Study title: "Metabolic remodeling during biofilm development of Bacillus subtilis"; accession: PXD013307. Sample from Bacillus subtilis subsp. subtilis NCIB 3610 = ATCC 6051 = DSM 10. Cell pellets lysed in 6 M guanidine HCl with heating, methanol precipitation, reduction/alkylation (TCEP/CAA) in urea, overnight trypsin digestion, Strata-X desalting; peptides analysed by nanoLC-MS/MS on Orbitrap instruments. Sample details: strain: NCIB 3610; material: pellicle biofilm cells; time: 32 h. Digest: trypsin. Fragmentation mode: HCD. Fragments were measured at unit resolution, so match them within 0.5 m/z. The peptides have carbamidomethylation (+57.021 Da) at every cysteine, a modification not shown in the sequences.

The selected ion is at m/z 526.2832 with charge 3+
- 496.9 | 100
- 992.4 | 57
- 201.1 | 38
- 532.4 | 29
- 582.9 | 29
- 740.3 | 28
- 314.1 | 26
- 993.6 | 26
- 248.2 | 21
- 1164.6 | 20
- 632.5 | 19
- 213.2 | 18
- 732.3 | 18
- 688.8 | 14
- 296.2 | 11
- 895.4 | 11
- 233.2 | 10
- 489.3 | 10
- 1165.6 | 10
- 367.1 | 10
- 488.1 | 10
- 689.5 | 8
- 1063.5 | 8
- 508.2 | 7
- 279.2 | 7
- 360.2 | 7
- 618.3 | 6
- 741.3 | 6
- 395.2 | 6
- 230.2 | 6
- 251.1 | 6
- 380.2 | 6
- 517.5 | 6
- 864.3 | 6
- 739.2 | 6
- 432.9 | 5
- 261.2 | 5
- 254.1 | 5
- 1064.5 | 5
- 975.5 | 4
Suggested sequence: TVLVTAPYNEEGRK
Confidence in the match: high
Modifications: none | Formula: C69H113N19O23 | Error: +1.3 ppm | Intensity explained: 72% | Bond coverage: 10 of 13 | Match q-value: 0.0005 | Protein: Putative 2-hydroxyacid dehydrogenase YoaD (yoaD, O34815) | Taxon: Bacillus subtilis | Measured neutral mass: 1575.828 Da | Stretches of unproven order: T1-V2, G12-K14
Fragment matches:
mz,ion
201.1,b2
296.2,b3-H2O
314.1,b3
360.2,y3
395.2,b4-H2O
489.3,y4
496.9,y8++
532.4,y9++
582.9,y10++
618.3,y5
632.5,y11++
688.8,y12++
732.3,y6
895.4,y7
975.5,y8-NH3
992.4,y8
993.6,y8 iso1
1063.5,y9
1064.5,y9 iso1
1164.6,y10
1165.6,y10 iso1